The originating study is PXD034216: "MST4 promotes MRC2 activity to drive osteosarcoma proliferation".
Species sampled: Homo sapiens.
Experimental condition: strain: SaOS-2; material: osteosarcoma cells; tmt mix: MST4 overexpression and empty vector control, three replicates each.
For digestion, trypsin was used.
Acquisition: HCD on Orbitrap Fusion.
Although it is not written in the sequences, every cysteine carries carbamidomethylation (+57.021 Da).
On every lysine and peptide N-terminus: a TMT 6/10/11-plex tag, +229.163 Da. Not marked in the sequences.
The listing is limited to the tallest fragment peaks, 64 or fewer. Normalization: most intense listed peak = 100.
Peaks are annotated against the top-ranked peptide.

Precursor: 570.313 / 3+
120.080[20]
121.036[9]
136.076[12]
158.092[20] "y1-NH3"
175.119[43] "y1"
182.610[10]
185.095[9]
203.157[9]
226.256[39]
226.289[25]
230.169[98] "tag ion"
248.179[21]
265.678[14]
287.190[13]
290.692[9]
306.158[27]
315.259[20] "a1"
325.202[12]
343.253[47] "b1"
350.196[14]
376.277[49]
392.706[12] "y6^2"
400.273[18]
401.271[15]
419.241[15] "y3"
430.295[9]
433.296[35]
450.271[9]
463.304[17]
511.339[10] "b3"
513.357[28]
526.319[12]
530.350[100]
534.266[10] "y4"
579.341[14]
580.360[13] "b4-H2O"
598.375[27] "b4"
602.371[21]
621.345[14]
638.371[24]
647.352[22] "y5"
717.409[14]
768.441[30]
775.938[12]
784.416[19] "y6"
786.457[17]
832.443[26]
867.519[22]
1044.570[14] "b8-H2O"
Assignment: LPASPETHLDMLR
Confidence: 0.99
Mods: only the fixed ones; Formula: C72[13C]4H126N19[15N]O22S; Calculated mass: 1707.9181 Da; Intensity explained: 34%; Source protein: Receptor tyrosine-protein kinase erbB-2 (ERBB2, P04626); Position in protein: 35-47; Taxon: Homo sapiens; Neutral mass: 1707.917 Da